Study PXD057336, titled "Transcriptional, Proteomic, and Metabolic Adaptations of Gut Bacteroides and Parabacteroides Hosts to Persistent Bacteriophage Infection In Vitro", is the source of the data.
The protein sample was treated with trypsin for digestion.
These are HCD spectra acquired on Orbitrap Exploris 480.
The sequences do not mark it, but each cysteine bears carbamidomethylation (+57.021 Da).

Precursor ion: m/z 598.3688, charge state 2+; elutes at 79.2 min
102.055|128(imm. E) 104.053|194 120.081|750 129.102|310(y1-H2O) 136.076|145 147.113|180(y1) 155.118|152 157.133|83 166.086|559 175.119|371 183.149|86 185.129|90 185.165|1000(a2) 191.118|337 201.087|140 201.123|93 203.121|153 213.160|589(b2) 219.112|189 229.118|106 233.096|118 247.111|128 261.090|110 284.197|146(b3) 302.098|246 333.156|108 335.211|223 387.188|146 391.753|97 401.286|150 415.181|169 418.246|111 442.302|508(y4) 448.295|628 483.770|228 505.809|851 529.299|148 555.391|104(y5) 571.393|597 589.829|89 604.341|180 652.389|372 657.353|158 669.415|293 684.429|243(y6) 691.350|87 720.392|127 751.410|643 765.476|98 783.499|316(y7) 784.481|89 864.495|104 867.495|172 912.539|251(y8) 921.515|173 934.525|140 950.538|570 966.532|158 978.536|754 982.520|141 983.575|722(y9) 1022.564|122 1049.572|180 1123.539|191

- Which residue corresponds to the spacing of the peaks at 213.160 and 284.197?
  For a gap of 71.037, the match is alanine (A), with residue mass 71.037.

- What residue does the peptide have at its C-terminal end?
  Lysine, symbol K.

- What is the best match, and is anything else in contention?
  - VLAEVEIPVVK (99%)
Apparently also in the isolation window: FAGGIFTNLTR [z=2] - y1 175.119, b2 219.112, b4 333.156, y5 604.341, y6 751.410, y7 864.495, y8 921.515, y9 978.536, y10 1049.572